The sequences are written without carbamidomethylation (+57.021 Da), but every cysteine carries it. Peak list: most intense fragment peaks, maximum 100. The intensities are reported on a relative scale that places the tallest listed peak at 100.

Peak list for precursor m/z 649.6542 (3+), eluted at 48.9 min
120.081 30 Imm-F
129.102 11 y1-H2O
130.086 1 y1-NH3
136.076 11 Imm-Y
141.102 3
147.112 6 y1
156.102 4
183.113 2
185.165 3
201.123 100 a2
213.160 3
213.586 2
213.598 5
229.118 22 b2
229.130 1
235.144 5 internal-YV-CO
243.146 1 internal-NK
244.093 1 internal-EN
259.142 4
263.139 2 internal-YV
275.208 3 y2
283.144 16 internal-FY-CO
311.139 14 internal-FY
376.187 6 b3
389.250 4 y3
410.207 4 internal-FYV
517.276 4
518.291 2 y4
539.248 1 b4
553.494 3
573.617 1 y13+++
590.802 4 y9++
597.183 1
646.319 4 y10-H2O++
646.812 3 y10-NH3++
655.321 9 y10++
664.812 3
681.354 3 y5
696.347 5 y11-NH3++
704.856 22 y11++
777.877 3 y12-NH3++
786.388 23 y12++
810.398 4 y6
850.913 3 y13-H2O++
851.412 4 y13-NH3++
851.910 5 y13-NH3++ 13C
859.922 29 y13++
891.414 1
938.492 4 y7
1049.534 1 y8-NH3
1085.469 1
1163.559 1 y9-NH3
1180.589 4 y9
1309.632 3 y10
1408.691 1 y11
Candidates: {"DIFYVENQKEYENKK": 0.99}
Protein: Phosphorylated adapter RNA export protein (Phax, Q9JJT9)
Protein positions: 297-311
Taxon: Mus musculus

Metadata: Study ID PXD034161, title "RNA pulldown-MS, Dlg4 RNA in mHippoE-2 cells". The sample was prepared from Mus musculus. The study seeks RNA-binding proteins that prefer m6A-modified RNA, using a biotinylated RNA bait from a known m6A site in the Dlg4 (PSD-95) mRNA 3'-UTR. Lysates of a mouse hippocampal cell line were pulled down with m6A-RNA, unmodified A-RNA or no RNA, and the eluates were compared by proteomics. Sample details: strain: mHippoE-2; material: hippocampal cell line lysate; extract: RNA pulldown, streptavidin-agarose, biotin elution. Enzyme: trypsin. MS instrument: Q Exactive HF.